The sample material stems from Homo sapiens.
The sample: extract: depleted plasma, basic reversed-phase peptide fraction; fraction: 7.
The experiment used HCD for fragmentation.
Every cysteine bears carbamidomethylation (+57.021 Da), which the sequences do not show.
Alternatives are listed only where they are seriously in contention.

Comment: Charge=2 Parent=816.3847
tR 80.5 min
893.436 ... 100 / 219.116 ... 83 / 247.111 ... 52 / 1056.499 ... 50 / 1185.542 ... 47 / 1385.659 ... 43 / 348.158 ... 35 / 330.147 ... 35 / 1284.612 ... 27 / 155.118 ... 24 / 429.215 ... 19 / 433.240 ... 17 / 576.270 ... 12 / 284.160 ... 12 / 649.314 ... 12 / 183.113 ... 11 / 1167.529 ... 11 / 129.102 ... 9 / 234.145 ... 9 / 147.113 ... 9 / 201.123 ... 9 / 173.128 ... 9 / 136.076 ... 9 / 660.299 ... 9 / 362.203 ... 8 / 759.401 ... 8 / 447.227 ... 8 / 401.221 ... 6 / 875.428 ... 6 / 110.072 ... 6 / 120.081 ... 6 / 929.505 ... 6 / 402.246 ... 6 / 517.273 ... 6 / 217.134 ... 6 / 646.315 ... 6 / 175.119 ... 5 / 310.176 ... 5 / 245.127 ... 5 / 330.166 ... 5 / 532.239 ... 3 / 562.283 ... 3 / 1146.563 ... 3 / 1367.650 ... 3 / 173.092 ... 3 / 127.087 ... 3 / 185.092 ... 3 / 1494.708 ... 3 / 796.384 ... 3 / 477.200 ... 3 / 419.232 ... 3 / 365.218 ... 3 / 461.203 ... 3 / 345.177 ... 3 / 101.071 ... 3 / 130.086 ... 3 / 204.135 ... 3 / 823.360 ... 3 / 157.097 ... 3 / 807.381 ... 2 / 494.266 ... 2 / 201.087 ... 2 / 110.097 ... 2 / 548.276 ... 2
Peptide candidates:
1. M[Oxidation]VTVEYPFSEAQSK: 99%
Molecular formula: C72H110N16O25S | Matched intensity: 87% | Backbone bonds with an ion: 12 of 13 | Source protein: von Willebrand factor (VWF, P04275) | Location: 1545-1558 | Observed mass: 1630.755 Da
Fragment annotation: 147.11 [y1+] | 234.15 [y2+] | 362.20 [y3+] | 433.24 [y4+] | 562.28 [y5+] | 649.31 [y6+] | 796.38 [y7+] | 893.44 [y8+] | 1056.50 [y9+] | 1185.54 [y10+] | 1284.61 [y11+] | 1385.66 [y12+] | 247.11 [b2+] | 348.16 [b3+] | 447.23 [b4+] | 576.27 [b5+] | 129.10 [y1-H2O+] | 130.09 [y1-NH3+] | 345.18 [y3-NH3+] | 875.43 [y8-H2O+] | 1167.53 [y10-H2O+] | 1367.65 [y12-H2O+] | 183.11 [b2-CH4SO+] | 284.16 [b3-CH4SO+] | 330.15 [b3-H2O+] | 429.22 [b4-H2O+] | 219.12 [a2+] | 419.23 [a4+] | 548.28 [a5+] | 807.38 [p-H2O++] | 173.09 [int(EA-CO)] | 173.13 [int(VT-CO)] | 201.09 [int(EA)] | 201.12 [int(VT)] | 217.13 [int(PF-CO)] | 245.13 [int(PF)] | 330.17 [int(TVE)] | 461.20 [int(PFSE)] | 532.24 [int(PFSEA)] | 660.30 [int(PFSEAQ)] | 101.07 [imm(Q)] | 120.08 [imm(F)] | 136.08 [imm(Y)]